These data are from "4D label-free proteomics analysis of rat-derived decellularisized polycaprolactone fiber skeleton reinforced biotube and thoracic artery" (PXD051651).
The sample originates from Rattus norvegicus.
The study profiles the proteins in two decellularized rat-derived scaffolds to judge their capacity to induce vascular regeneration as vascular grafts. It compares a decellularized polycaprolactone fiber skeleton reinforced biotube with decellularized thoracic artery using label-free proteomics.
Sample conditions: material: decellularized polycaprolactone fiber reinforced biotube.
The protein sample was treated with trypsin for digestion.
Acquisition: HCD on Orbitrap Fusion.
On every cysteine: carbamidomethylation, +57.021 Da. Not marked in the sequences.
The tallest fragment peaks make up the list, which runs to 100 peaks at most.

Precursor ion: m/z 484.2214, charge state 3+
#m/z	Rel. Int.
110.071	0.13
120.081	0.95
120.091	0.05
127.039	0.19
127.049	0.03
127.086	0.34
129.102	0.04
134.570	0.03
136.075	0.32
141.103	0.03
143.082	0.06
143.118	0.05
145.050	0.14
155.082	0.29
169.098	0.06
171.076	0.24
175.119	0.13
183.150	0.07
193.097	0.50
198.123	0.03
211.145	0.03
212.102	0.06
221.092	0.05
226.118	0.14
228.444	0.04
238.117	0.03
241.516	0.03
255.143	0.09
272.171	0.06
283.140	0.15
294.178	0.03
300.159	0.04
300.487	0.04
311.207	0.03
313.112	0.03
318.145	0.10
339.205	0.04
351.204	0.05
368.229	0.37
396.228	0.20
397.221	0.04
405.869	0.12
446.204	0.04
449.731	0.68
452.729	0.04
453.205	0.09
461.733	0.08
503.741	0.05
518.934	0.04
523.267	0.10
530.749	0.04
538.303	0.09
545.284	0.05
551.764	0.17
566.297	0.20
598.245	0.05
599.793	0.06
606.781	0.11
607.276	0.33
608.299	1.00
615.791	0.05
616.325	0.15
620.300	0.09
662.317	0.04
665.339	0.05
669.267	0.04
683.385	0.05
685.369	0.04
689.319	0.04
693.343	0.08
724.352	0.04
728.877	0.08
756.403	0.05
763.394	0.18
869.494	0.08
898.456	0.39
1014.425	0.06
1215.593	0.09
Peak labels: immonium H 110.07, immonium F 120.08, immonium Y 136.08, y1 175.12, a2 193.10, b2 221.09, y2-NH3 255.14, y2 272.17, y3-NH3 368.23, y4 545.28, y9++ 551.76, y10-H2O++ 606.78, y10-NH3++ 607.28, y10++ 615.79, y5 616.33, y6 763.39
Possible identities:
* GYQSDHFACLPR (0.99)
Molecular formula: C63H91N19O19S
Monoisotopic mass: 1449.6459 Da
Explained intensity: 36%
Bonds covered: 7 of 11
Neutral mass: 1449.642 Da
Order not shown by the fragments: G1-Y2, S4-H6, C9-L10